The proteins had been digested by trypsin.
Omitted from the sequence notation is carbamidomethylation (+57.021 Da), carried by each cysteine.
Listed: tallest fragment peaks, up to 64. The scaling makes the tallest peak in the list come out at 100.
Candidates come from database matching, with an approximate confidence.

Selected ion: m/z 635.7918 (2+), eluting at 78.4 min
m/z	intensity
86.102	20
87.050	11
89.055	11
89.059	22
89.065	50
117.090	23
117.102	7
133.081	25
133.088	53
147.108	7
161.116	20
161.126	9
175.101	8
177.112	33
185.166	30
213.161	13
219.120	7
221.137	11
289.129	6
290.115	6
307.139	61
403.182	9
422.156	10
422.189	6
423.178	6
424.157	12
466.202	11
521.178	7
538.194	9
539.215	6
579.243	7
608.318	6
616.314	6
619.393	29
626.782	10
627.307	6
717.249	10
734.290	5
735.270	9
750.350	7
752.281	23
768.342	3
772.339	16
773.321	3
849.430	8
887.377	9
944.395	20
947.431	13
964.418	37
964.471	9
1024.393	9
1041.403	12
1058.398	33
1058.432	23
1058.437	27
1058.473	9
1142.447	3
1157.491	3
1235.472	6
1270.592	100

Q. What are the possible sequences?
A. LVNGDHNVDCK
Certainty: firm

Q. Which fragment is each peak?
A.
a2	185.166
b2	213.161
y2-NH3	290.115
y2	307.139
internal NGDH	424.157
internal DHNV	466.202
y10^2	579.243
p-H2O^2	626.782
b7	750.350
y6	772.339
b8	849.430
y7	887.377
y8	944.395
b9-NH3	947.431
y9-NH3	1041.403
y9	1058.432
y10	1157.491